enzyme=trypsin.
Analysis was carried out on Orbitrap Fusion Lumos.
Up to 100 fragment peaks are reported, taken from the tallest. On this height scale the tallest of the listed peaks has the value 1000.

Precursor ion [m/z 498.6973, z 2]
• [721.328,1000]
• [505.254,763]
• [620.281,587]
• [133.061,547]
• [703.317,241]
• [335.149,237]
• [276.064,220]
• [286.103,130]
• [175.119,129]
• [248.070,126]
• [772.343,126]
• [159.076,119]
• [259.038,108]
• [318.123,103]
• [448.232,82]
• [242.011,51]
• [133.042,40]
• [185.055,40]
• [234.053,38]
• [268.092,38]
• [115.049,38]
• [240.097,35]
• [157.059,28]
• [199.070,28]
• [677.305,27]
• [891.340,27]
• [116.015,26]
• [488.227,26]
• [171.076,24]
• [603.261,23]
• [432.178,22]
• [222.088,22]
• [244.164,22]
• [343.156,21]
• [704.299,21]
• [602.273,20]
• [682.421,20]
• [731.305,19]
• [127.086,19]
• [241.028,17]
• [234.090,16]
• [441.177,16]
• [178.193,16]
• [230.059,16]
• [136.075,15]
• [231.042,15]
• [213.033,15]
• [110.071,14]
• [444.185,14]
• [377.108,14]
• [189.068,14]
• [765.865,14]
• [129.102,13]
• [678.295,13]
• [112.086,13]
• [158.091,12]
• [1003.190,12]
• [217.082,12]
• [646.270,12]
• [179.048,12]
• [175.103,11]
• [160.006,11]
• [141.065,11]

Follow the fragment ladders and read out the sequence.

For precursor m/z 498.6973 and charge 2+: neutral mass 995.380 Da.

The y-ion series, read from the C-terminus, with a start of 19.018 (water plus a proton):
y1 175.119: +156.101 = R
y2 335.149: +160.030 = C(+57.02)
y3 448.232: +113.083 = L/I
y4 505.254: +57.022 = G
y5 620.281: +115.027 = D
y6 721.328: +101.047 = T
Spacing between the final y ion and MH+: 275.06 = a mass that would fit C(+57.02) + D

From a start of one proton (1.007), the b ions read from the N-terminal end:
b2 276.064: +275.057 = a mass that would fit C(+57.02) + D
b3 377.108: +101.044 = T

What the steps support is {275.057}TDGLC(cam)R; they leave the rest open. I and L are not distinguished.

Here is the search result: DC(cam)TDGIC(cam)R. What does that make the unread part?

- DC(cam): calculated 275.058, observed 275.057
The whole peptide comes to 995.380 Da, against 995.380 measured.

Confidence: 99%
Peak assignments: 112.086 immonium R-NH3 | 133.042 immonium C(cam) | 158.091 y1-NH3 | 175.119 y1 | 199.070 internal TD-H2O | 217.082 internal TD | 248.070 a2 | 276.064 b2 | 318.123 y2-NH3 | 335.149 y2 | 377.108 b3 | 432.178 y7-H2O²⁺ | 448.232 y3 | 488.227 y4-NH3 | 505.254 y4 | 602.273 y5-H2O | 620.281 y5 | 703.317 y6-H2O | 704.299 y6-NH3 | 721.328 y6